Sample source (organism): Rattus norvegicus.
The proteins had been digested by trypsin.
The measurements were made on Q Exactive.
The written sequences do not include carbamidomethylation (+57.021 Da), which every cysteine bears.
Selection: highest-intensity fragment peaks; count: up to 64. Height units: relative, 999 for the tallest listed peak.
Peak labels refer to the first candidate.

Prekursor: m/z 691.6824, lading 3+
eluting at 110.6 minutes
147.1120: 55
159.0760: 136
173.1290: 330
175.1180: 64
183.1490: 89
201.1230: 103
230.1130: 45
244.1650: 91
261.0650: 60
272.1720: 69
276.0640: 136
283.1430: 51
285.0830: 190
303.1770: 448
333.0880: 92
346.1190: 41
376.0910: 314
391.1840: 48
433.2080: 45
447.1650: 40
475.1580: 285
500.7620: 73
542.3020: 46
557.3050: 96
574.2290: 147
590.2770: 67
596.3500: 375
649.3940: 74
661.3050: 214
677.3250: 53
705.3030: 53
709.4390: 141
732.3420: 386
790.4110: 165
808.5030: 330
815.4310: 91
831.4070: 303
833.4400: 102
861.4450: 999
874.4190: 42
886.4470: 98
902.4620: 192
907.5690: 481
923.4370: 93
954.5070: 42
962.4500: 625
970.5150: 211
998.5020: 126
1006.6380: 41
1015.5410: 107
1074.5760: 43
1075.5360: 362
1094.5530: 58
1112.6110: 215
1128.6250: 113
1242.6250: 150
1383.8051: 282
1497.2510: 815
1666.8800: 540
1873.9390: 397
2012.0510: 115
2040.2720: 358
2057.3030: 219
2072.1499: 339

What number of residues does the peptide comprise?
17 residues in total.

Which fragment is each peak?
  175.1180 y1
  303.1770 y2
  661.3050 y5
  732.3420 y6
  831.4070 y7
  962.4500 y8
  1075.5360 y9
  677.3250 b5
  790.4110 b6
  861.4450 b7
  998.5020 b8
  1242.6250 b10
  1094.5530 b9-NH3
  970.5150 a8

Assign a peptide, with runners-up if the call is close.
YREDLLAHLMVAGWDQR, firm, 99%